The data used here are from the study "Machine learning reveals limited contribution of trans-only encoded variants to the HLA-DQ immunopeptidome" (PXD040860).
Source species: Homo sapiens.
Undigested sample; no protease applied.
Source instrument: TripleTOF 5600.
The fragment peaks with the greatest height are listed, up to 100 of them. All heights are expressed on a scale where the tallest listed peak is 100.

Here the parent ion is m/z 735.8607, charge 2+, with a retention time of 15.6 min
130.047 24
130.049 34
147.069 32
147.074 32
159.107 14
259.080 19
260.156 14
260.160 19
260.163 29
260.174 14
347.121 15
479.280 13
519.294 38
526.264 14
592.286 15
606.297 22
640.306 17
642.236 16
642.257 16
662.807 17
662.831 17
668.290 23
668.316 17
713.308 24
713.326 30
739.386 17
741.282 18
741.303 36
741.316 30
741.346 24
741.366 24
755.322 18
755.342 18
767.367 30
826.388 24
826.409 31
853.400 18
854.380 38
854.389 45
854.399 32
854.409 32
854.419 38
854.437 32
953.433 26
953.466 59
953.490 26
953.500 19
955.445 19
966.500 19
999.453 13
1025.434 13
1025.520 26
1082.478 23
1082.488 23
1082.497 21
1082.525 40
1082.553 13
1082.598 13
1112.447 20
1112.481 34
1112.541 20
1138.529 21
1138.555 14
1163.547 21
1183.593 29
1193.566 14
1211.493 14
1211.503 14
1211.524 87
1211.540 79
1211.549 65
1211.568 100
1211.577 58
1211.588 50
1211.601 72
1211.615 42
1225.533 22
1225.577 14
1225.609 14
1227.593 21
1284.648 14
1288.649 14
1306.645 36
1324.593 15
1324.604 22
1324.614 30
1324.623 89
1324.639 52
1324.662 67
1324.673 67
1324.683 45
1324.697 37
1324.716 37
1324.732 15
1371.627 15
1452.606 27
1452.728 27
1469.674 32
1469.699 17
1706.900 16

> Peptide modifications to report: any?
None to report.

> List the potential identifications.
VSGDSSAHLVEEIQ
Conf.: high

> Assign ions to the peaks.
m/z 147.074: y(1)
m/z 260.160: y(2)
m/z 1025.520: y(9)
m/z 1112.541: y(10)
m/z 1227.593: y(11)
m/z 1284.648: y(12)
m/z 1371.627: y(13)
m/z 741.316: b(8)
m/z 854.399: b(9)
m/z 953.466: b(10)
m/z 1082.525: b(11)
m/z 1211.549: b(12)
m/z 606.297: b(12)++
m/z 1324.639: b(13)
m/z 662.831: b(13)++
m/z 130.049: y(1)-NH3
m/z 1193.566: b(12)-H2O
m/z 1306.645: b(13)-H2O
m/z 159.107: a(2)
m/z 713.326: a(8)
m/z 826.409: a(9)

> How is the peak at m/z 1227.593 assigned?
The peak at m/z 1227.593 is assigned to y(11), which represents the last 11 residues (DSSAHLVEEIQ), charge 1+.